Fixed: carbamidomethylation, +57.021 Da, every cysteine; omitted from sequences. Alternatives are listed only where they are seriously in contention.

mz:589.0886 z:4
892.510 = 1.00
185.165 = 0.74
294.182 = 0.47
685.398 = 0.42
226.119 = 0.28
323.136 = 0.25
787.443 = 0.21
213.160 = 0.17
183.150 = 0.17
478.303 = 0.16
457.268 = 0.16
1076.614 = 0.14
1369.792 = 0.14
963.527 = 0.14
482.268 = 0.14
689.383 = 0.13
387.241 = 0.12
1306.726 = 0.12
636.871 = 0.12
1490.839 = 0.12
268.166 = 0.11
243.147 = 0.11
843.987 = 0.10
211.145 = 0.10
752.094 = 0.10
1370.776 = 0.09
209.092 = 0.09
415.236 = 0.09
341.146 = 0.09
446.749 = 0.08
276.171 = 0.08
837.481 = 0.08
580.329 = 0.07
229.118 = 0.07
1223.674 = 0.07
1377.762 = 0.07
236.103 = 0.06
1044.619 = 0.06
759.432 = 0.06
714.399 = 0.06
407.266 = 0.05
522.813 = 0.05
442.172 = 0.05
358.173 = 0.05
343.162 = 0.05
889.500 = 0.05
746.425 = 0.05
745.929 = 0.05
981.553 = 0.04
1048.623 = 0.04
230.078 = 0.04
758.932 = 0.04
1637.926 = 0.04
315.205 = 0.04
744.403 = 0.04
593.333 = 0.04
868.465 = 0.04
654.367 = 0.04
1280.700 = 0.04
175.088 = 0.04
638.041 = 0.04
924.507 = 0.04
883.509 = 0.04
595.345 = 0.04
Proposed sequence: VLDNKPLGFPLDRPVVDALFK, probability 0.99
Mods: none
Elemental formula: C111H177N27O29
Theoretical neutral mass: 2352.3206 Da
Precursor mass error: +2.0 ppm
Share of listed intensity explained: 67%
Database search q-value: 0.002
Cleavage: one end was not made by the enzyme
Stretches of unproven order: D3-N4, R13-V16, F20-K21
Fragment matches:
892.510 → y16++
185.165 → a2
294.182 → y2
685.398 → y12++
787.443 → y14++
213.160 → b2
183.150 → int. PL-CO
478.303 → y4
457.268 → y12+++
1369.792 → y12
636.871 → y11++
268.166 → int. PLG
243.147 → int. NK
843.987 → y15++
211.145 → int. PL
752.094 → y20+++
415.236 → int. PLGF
276.171 → y2-H2O
837.481 → b8
580.329 → y10++
229.118 → int. LD
1044.619 → y9
759.432 → y13++ isotope
714.399 → y19+++
407.266 → y3
522.813 → y9++
358.173 → int. DNK
343.162 → int. LDN
230.078 → int. DN
758.932 → y13++
593.333 → y5
638.041 → y17+++
883.509 → y16-H2O++
595.345 → y16+++

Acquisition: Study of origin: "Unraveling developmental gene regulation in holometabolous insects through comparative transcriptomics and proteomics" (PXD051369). Material from Bombyx mori was analysed. The sample: material: whole animal; time: pupa, day 3 post-pupation; stage: pupa. Enzyme: trypsin. For these measurements the instrument was Orbitrap Exploris 480 and fragmentation was done by HCD.